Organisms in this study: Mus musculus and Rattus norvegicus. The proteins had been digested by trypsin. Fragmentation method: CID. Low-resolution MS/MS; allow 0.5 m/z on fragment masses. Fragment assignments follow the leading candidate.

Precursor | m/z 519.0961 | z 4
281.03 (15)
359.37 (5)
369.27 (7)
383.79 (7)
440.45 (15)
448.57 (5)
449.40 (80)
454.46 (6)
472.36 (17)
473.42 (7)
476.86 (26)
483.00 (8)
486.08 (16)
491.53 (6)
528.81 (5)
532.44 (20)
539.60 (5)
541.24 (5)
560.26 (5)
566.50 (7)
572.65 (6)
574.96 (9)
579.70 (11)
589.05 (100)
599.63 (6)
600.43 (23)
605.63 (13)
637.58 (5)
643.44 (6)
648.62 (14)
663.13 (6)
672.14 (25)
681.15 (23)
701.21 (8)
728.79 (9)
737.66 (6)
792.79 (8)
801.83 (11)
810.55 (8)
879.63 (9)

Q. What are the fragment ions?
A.
m/z 359.37: y3
m/z 472.36: y4
m/z 600.43: y5
m/z 369.27: b3
m/z 532.44: b10^2+
m/z 589.05: b11^2+
m/z 681.15: b13^2+
m/z 737.66: b14^2+
m/z 801.83: b15^2+
m/z 605.63: b17^3+
m/z 879.63: y8-18
m/z 672.14: b13-18^2+
m/z 449.40: y8^2+ or b4-17
m/z 473.42: y4 isotope

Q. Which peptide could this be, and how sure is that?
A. VLRPLKLVSGIPSLQIVLK [99%]